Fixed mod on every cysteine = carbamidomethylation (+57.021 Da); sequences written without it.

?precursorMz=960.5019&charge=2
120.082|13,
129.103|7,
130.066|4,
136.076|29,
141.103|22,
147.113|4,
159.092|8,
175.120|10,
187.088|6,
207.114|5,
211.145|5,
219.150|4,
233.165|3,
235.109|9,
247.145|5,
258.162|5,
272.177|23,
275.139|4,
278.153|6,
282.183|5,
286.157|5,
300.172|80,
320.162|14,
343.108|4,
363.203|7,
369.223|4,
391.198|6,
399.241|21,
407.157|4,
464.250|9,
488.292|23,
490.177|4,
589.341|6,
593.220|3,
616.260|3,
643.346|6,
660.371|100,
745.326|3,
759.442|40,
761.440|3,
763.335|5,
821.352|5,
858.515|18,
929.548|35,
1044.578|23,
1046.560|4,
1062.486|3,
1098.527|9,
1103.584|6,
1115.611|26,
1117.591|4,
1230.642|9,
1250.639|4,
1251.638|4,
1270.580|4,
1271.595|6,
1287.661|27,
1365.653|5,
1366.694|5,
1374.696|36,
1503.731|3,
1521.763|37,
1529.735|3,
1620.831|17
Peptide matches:
#1 IWVFSGDADAVVPVTSTR, 0.99
Precursor mass error: +5.4 ppm
Intensity explained: 72%
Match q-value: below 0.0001
Measured neutral mass: 1918.989 Da
Residues the ladder does not order: I1-W2, P13-V14, S16-T17
Annotated peaks:
120.082: F immonium
159.092: W immonium
175.120: y1
207.114: internal FS-CO
219.150: internal VF-CO
235.109: internal FS
247.145: internal VF
258.162: internal WV-CO
272.177: a2
286.157: internal WV
300.172: b2
363.203: y3
391.198: internal VFSG
399.241: b3
407.157: internal FSGD
464.250: y4
643.346: y6-NH3
660.371: y6
759.442: y7
858.515: y8
929.548: y9
1044.578: y10
1062.486: b10
1115.611: y11
1230.642: y12
1287.661: y13
1374.696: y14
1521.763: y15
1620.831: y16

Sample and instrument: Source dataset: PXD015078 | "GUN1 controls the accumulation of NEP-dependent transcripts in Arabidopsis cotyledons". Biological source: Arabidopsis thaliana. Conditions of this sample: strain: Col-0; genotype: wild type; material: seedlings (cotyledons); treatment: lincomycin; time: 6 days after sowing; extract: soluble protein fraction. The digest was prepared with trypsin. The instrument was Q Exactive.